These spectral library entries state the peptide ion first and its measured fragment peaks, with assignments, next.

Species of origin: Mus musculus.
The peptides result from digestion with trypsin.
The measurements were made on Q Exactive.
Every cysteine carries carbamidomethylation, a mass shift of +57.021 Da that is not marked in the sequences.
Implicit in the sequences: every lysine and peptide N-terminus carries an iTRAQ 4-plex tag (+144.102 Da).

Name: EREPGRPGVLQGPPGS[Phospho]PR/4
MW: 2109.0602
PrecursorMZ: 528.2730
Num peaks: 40
101.071 214 Q immonium
110.072 220
112.087 120 R-NH3 immonium
127.087 110 internal PG-CO
145.109 56 tag ion
155.082 111 internal PG
158.092 89 y1-NH3
167.082 104
175.119 408 y1
255.145 55 y2-NH3
272.172 707 y2
274.188 117
291.215 107
321.155 89
324.167 98
365.545 149
398.214 163 y4-H3PO4
403.239 96
465.256 98 internal PGRPG
474.598 108
495.268 999 y5-H3PO4
504.267 92
512.277 105 b8^2+
539.301 131
547.813 310
553.298 133 b9-NH3^2+
561.810 284 b9^2+
592.322 101 y6-H3PO4
593.246 58 y5
604.356 391
618.354 265 b10^2+
626.866 183
649.342 245 y7-H3PO4
668.383 117
682.382 151 b11^2+
688.384 108
688.884 125
696.895 503
702.379 186 b12-NH3^2+
710.892 422 b12^2+
Assignment confidence: 99%

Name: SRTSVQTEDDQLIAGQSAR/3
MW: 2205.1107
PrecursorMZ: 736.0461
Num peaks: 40
101.071 292 Q immonium
110.072 62
129.052 56
145.109 118 tag ion
157.043 171
158.093 55 y1-NH3
175.119 377 y1
203.103 62
227.602 54
239.162 164
291.216 167
316.162 58 y3-NH3
324.202 55
359.121 57 internal DDQ
388.232 123
402.228 269 b6^2+
443.748 106 b7-H2O^2+
452.752 179 b7^2+
517.274 160 b8^2+
518.268 429 y5
541.286 51
574.788 365 b9^2+
576.324 55 b4
589.305 999 y6
623.295 56 b10-H2O^2+
623.791 172 b10-NH3^2+
632.302 653 b10^2+
640.814 228
647.394 123 a5
675.391 157 b5
682.333 105
687.389 64
696.329 278 b11^2+
702.389 833 y7
803.451 231 b6
815.476 306 y8
926.505 143 y9-NH3
943.530 103 y9
1173.589 52 y11
1263.592 310 b10
Assignment confidence: 99%

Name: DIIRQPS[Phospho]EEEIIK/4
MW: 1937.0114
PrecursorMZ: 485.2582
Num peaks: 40
102.055 281 E immonium
145.109 80 tag ion
145.114 22
188.151 34
197.128 32
199.072 23
199.181 30
202.654 30 y2^2+
241.081 32
246.192 29
260.136 118 b1
289.212 34
291.215 999 y1
301.200 25
346.533 28
371.738 23
373.220 95 b2
385.735 117 b5^2+
403.273 28
404.299 807 y2
434.263 32 b6^2+
468.773 267 b7-H3PO4^2+
517.381 102 y3
519.297 95
519.799 108
533.295 430 b8-H3PO4^2+
583.819 171
597.816 356 b9-H3PO4^2+
639.336 25
642.406 82 b4
648.338 116
662.336 330 b10-H3PO4^2+
742.466 24 a5
770.462 67 b5
822.407 22
838.374 24
1023.533 23
1050.518 34
1179.562 30
1323.658 29 b10-H3PO4
Assignment confidence: 99%